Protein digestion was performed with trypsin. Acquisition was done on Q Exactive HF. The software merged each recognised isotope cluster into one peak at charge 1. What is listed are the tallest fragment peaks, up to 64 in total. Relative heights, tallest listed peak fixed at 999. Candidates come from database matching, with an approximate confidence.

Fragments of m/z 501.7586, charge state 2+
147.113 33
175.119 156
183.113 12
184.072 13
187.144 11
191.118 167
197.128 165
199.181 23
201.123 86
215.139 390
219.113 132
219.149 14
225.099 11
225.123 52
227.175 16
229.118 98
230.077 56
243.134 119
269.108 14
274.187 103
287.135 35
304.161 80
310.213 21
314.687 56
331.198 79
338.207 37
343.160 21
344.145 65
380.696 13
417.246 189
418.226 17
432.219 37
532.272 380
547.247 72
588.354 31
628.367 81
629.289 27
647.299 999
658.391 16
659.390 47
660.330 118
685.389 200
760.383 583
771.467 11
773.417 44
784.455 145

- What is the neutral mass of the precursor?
  The value is 1001.503 Da, the product of (m/z − 1.00728) and 2.

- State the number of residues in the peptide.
  A total of 8 residues.

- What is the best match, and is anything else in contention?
  ELIDDIER
Conf.: 99%

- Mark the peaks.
  647.30 -> y5 | 760.38 -> y6 | 215.14 -> a2 | 532.27 -> y4 | 417.25 -> y3 | 175.12 -> y1 | 243.13 -> b2 | 229.12 -> int ID | 201.12 -> int ID-CO | 304.16 -> y2 | 344.15 -> int IDD | 225.12 -> b2-H2O | 338.21 -> b3-H2O | 287.14 -> y2-NH3 | 629.29 -> y5-H2O | 199.18 -> int LI-CO | 227.18 -> int LI | 380.70 -> y6 2+